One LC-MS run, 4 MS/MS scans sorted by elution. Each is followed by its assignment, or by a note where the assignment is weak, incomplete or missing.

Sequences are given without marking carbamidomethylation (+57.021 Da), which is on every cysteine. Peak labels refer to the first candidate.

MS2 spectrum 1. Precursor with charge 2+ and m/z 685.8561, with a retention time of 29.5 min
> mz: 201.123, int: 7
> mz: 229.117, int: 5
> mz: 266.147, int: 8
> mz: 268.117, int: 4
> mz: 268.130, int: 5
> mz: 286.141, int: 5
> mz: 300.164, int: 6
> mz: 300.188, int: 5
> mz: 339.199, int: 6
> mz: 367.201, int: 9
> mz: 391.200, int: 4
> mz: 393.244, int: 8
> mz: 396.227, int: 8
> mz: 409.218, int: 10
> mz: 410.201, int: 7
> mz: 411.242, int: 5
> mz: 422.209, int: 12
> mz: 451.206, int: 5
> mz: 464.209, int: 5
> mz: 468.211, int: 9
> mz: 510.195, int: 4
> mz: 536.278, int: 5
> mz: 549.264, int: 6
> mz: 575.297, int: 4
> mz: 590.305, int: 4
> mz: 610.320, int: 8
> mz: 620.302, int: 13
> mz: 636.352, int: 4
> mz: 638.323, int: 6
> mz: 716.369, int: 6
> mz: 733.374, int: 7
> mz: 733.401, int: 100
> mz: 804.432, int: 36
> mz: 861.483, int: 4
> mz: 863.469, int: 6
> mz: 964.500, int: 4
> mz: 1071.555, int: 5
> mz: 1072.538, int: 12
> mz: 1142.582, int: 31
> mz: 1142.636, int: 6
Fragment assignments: 409.218 -> y3, 636.352 -> y5, 733.401 -> y6, 367.201 -> y6(2+), 804.432 -> y7, 1071.555 -> y10, 536.278 -> y10(2+), 1142.582 -> y11, 229.117 -> b2, 638.323 -> b7, 716.369 -> y6-NH3, 549.264 -> b6-H2O, 620.302 -> b7-H2O, 201.123 -> a2, 610.320 -> a7, 268.130 -> internal N[Ammonia-loss]IG, 339.199 -> internal IGAP
Candidates, best first: {"VEAN[Ammonia-loss]IGAPQVAYR": "70%"}

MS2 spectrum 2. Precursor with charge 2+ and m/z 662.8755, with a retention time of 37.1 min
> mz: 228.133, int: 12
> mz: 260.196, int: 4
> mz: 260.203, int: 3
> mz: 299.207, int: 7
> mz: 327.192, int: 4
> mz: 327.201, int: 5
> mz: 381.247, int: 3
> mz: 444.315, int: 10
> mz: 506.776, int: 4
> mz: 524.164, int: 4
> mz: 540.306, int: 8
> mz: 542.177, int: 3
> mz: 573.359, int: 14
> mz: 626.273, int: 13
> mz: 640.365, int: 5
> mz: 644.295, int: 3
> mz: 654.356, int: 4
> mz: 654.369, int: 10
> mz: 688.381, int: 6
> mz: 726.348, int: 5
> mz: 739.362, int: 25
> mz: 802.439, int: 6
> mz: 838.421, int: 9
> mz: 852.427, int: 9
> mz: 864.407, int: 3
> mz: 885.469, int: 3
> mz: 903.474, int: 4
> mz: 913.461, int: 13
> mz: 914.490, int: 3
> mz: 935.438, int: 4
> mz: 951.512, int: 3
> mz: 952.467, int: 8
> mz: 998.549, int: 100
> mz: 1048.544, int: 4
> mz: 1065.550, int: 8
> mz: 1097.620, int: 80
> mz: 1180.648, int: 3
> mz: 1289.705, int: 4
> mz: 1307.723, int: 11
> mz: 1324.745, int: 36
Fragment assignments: 260.196 -> y2, 444.315 -> y4, 573.359 -> y5, 688.381 -> y6, 802.439 -> y7, 885.469 -> y8, 998.549 -> y9, 1097.620 -> y10, 228.133 -> b3, 327.201 -> b4, 952.467 -> b10, 1065.550 -> b11, 540.306 -> y10-H2O(2+), 864.407 -> b9-NH3, 935.438 -> b10-NH3, 1048.544 -> b11-NH3, 299.207 -> a4, 654.369 -> p-NH3(2+), 1324.745 -> p
Candidates, best first: {"GGLVLT[Dehydrated]NDEAIIK": "45%"}

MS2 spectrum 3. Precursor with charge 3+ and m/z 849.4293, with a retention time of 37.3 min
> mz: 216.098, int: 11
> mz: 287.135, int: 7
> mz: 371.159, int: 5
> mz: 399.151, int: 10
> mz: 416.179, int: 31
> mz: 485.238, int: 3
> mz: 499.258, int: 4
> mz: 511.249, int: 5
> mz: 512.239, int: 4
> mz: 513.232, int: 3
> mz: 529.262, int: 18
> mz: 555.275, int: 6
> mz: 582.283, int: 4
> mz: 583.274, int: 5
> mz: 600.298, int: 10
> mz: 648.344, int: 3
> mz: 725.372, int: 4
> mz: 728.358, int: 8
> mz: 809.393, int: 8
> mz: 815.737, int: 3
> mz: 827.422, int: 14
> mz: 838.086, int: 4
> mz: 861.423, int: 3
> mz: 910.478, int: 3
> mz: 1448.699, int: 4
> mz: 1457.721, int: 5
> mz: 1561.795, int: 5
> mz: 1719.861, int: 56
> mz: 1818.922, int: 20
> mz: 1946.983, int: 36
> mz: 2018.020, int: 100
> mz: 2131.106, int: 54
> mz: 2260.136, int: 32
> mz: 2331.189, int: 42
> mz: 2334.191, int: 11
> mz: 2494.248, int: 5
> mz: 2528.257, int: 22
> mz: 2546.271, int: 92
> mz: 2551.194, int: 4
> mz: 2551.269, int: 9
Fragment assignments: 648.344 -> y6, 1448.699 -> y14, 1561.795 -> y15, 1719.861 -> y17, 1818.922 -> y18, 1946.983 -> y19, 2018.020 -> y20, 2131.106 -> y21, 2260.136 -> y22, 2331.189 -> y23, 216.098 -> b2, 287.135 -> b3, 416.179 -> b4, 529.262 -> b5, 600.298 -> b6, 728.358 -> b7, 827.422 -> b8, 399.151 -> b4-NH3, 511.249 -> b5-H2O, 512.239 -> b5-NH3, 582.283 -> b6-H2O, 583.274 -> b6-NH3, 2546.271 -> p
Candidates, best first: {"TNAEIAQVGTISANGDKEVGEMIAK": "90%"}
Calculated mass: 2545.2694 Da
Matched intensity: 85%
Peptide ends: one end was not made by the enzyme

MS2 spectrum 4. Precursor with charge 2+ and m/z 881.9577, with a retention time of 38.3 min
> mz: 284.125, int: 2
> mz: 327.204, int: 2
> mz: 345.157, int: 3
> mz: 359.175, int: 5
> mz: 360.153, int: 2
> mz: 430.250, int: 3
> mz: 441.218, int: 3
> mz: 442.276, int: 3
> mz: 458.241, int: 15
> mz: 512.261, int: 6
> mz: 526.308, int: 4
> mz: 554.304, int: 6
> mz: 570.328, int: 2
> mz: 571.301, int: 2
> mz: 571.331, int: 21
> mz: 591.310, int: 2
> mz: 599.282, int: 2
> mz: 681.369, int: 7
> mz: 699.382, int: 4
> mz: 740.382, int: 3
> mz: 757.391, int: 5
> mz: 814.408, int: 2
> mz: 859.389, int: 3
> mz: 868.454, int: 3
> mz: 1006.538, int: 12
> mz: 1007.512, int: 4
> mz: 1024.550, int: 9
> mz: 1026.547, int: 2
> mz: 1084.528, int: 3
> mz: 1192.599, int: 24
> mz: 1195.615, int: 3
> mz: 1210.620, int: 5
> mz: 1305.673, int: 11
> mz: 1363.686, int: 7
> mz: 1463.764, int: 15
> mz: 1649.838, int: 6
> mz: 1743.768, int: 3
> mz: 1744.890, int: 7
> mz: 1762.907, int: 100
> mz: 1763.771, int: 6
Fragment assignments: none
Candidates, best first: unknown

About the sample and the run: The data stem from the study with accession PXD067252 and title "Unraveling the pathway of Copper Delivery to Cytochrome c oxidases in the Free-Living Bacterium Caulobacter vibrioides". Sample species: Caulobacter vibrioides NA1000. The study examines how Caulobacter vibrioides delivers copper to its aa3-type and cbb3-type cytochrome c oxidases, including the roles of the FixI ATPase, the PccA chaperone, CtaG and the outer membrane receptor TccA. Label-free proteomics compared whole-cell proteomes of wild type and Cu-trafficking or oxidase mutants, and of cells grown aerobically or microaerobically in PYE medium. Sample conditions: strain: NA1000; material: whole cells. The sample was digested using trypsin. Spectrometer: timsTOF Pro.